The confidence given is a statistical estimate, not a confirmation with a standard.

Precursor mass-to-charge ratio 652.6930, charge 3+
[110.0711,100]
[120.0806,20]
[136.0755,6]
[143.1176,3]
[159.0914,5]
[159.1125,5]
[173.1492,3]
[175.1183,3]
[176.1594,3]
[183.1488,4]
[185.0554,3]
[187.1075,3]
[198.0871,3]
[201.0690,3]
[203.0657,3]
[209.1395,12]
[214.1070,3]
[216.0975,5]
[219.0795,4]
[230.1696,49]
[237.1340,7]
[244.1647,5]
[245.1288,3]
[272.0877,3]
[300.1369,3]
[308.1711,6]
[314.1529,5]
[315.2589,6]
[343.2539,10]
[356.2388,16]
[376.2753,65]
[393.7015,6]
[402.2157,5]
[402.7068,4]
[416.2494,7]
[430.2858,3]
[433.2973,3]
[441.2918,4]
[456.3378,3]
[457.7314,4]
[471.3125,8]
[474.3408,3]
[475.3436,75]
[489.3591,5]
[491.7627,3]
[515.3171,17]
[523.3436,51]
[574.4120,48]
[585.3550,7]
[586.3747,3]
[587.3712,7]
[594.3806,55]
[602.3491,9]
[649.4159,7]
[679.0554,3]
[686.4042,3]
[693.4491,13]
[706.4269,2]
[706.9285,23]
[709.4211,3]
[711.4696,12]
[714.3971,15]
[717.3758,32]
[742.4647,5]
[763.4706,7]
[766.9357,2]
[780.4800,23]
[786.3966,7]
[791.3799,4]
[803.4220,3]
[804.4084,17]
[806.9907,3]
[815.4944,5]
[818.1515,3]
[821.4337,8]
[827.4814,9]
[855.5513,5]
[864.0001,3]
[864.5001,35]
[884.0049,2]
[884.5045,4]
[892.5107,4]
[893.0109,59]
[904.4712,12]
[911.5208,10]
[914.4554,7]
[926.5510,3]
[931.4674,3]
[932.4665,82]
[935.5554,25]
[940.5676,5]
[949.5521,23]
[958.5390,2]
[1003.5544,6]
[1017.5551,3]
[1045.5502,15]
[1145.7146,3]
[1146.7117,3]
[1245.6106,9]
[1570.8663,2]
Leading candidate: (+229.16)-WVSDSQIMSVAFK(+229.16)
Match probability: 99%
PTMs: a TMT 6/10/11-plex tag on the N-terminus and a TMT 6/10/11-plex tag on K13
Share of listed intensity explained: 41%
From protein: Macrophage mannose receptor 1 (Mrc1, Q61830)
Protein positions: 60-72
Residues whose order the peaks leave open: none
Interpreted peaks:
m/z 120.0806: Imm-F
m/z 159.0914: Imm-W
m/z 230.1696: cleaved tag
m/z 376.2753: y1
m/z 416.2494: b1
m/z 515.3171: b2
m/z 523.3436: y2
m/z 594.3806: y3
m/z 602.3491: b3
m/z 693.4491: y4
m/z 717.3758: b4
m/z 780.4800: y5
m/z 786.3966: b5-H2O
m/z 804.4084: b5
m/z 904.4712: a6
m/z 911.5208: y6
m/z 914.4554: b6-H2O
m/z 932.4665: b6
m/z 1017.5551: a7
m/z 1045.5502: b7
m/z 1245.6106: b9-H2O

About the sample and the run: Taxonomy: Mus musculus. The sample: strain: C57BL/6N; sex: male and female mixed in TMT set. The protein sample was treated with trypsin for digestion. Fragmentation: HCD; instrument: Orbitrap Exploris 240.